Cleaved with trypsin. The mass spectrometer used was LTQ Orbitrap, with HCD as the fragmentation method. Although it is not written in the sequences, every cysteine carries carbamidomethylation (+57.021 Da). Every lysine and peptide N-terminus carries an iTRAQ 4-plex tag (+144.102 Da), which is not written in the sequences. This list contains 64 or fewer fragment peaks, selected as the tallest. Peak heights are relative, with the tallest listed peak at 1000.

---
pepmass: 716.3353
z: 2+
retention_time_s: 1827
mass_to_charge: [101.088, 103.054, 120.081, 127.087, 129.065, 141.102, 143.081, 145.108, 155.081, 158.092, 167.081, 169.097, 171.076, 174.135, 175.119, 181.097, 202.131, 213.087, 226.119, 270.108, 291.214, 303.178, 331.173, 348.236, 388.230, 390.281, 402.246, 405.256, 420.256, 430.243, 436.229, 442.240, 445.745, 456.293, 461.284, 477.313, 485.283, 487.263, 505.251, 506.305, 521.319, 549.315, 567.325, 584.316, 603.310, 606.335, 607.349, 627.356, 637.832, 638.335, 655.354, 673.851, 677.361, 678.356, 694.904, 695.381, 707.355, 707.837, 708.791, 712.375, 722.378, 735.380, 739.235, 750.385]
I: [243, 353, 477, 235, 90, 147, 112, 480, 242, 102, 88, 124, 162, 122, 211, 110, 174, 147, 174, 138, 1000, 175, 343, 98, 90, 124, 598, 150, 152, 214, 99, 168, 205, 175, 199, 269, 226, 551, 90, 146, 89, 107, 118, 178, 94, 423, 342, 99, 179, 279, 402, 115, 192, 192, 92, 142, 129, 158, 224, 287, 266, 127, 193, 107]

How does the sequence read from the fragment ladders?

The precursor sits at m/z 716.3353 with charge 2+, so the neutral mass is 1430.656 Da.

For the y series, read from the C-terminus and start from water plus a proton (19.018):
y1 175.119: +156.101 = R
y2 303.178: +128.059 = Q
y3 402.246: +99.068 = V
y4 549.315: +147.069 = F
y5 606.335: +57.020 = G
y6 735.380: +129.045 = E
Intact peptide (MH+) less the final y ion: 696.28 = an unassigned stretch

Sequence with mass gaps: <696.28>EGFVQR.

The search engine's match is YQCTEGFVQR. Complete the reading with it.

[iTRAQ4plex]-YQC[Carbamidomethyl]T weighs 696.302, for the gap of 696.28.
The whole peptide comes to 1430.673 Da, against 1430.656 measured.

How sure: 0.90
Assigned peaks: y3 = 402.246; whole tag = 145.108; imm F = 120.081; y5 = 606.335; y1 = 175.119; y2 = 303.178; precursor-NH3 2+ = 707.837; y6 = 735.380; y4 = 549.315; y1-NH3 = 158.092; b2 = 436.229